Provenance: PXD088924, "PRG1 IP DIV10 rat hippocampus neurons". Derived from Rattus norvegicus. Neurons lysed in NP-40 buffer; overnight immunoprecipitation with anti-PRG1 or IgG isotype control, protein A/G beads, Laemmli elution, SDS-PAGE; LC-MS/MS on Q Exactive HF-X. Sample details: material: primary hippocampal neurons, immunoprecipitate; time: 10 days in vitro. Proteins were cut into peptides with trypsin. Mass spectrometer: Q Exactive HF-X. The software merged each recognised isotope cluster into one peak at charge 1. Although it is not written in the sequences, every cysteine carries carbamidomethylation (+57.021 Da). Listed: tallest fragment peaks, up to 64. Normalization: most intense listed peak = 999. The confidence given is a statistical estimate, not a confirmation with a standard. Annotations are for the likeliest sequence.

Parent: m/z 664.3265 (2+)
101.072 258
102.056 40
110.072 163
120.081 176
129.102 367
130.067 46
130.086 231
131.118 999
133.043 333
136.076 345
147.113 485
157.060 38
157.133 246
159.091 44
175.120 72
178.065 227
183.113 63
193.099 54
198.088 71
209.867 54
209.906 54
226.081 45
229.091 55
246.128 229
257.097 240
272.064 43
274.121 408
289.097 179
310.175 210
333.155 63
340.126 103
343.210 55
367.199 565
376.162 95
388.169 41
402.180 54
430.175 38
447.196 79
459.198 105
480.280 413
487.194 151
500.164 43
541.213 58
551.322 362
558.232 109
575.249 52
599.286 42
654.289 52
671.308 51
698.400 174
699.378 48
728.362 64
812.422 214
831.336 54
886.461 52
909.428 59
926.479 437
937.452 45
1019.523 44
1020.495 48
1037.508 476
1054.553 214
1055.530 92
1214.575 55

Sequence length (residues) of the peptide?
Peptide length = 11 residues.

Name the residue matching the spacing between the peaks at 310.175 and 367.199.
A gap of 57.024 fits glycine (G), residue mass 57.021.

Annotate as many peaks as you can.
Q immonium	101.072
F immonium	120.081
y1-H2O	129.102
y1-NH3	130.086
C(cam) immonium	133.043
Y immonium	136.076
y1	147.113
a2	246.128
b2	274.121
int. CQ	289.097
y2	310.175
int. NFA	333.155
y3	367.199
int. NNF	376.162
b3	402.180
y4	480.280
y5	551.322
y6	698.400
y7	812.422
b7-NH3	831.336
y8	926.479
y9-NH3	1037.508
y10	1214.575

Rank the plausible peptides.
LCQNNFALGYK
ID confidence: 99%

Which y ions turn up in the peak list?
y1, y2, y3, y4, y5, y6, y7, y8 and y10.

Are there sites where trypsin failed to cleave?
No, none.

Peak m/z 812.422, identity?
m/z 812.422 is identified as y7, representing the last 7 residues (NFALGYK), charge 1+.